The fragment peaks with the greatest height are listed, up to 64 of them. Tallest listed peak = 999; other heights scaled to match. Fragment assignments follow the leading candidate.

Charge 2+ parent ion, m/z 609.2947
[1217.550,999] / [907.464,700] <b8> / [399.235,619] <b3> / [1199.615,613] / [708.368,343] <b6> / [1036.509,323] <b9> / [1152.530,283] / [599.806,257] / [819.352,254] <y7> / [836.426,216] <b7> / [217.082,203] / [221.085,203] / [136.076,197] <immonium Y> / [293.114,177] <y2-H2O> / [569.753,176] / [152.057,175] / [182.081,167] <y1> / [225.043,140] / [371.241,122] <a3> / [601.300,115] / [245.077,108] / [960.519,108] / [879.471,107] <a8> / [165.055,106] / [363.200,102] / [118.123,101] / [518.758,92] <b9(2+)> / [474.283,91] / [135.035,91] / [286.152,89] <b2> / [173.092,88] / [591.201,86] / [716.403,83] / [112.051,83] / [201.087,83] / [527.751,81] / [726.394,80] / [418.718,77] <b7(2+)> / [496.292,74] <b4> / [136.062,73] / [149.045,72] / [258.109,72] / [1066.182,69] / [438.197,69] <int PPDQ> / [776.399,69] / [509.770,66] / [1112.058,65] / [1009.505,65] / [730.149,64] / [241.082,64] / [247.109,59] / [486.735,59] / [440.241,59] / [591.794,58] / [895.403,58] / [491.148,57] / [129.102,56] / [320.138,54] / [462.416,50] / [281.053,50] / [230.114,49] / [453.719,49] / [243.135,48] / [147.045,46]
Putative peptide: RELPPDQAEY, firm, 99%
Modifications: none
Precursor mass error: +2.0 ppm
Matched intensity: 38%
Cleavages seen: 7 of 9
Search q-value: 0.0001
Order taken from the database: R1-E2, P5-D6

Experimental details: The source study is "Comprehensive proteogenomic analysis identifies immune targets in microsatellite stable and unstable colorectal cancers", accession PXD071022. Species of origin: Homo sapiens. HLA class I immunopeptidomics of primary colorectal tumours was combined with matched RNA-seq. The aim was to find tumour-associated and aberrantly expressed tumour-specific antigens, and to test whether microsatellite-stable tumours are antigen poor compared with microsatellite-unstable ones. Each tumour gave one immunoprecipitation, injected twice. Recorded for this sample: material: primary tumor tissue (sigmoid colon); clinical group: colon adenocarcinoma; extract: HLA class I peptides (W6/32 immunoprecipitation). No protease was used to prepare these peptides. MS used: Orbitrap Ascend.